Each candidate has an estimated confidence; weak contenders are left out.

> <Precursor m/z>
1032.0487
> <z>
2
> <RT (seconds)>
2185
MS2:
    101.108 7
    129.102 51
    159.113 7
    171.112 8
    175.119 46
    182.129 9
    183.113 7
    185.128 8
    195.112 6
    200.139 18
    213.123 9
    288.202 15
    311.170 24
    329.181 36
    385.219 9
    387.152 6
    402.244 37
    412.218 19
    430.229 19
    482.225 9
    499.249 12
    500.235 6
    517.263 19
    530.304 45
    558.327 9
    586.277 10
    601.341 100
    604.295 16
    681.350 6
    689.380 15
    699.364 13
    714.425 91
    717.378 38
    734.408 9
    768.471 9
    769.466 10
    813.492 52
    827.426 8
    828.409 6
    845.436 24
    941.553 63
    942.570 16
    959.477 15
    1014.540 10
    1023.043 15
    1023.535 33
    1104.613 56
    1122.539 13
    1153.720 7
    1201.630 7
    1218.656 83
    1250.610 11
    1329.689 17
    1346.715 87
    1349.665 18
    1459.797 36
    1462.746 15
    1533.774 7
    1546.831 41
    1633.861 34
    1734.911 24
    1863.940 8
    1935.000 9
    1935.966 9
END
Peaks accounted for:
175.119: y1
288.202: y2
402.244: y3
530.304: y4
1104.613: y9
1218.656: y10
1346.715: y11
1459.797: y12
1546.831: y13
1633.861: y14
1734.911: y15
1863.940: y16
1935.000: y17
200.139: b2
329.181: b3
430.229: b4
517.263: b5
604.295: b6
717.378: b7
845.436: b8
959.477: b9
1533.774: b14
385.219: y3-NH3
1201.630: y10-NH3
1329.689: y11-NH3
182.129: b2-H2O
183.113: b2-NH3
311.170: b3-H2O
412.218: b4-H2O
499.249: b5-H2O
500.235: b5-NH3
586.277: b6-H2O
699.364: b7-H2O
827.426: b8-H2O
828.409: b8-NH3
101.108: a1
689.380: a7
1023.043: precursor-H2O(2+)
1023.535: precursor-NH3(2+)
Proposed sequence: KAETSSLQNFQVLSQNLR
Estimated confidence: 0.99
PTMs: none | Formula: C88H147N27O30 | Monoisotopic mass: 2062.0807 Da | Bond coverage: 13 of 17 | Measured neutral mass: 2062.083 Da

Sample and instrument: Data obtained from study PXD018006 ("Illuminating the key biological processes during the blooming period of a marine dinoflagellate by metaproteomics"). The sample derives from Prorocentrum donghaiense. Conditions of this sample: material: cells (field phytoplankton); setting: coastal sea, dinoflagellate bloom area; extract: tryptic peptides, high-pH reversed-phase fraction. Digestion protease: trypsin. Spectra from Q Exactive HF, fragmentation method HCD.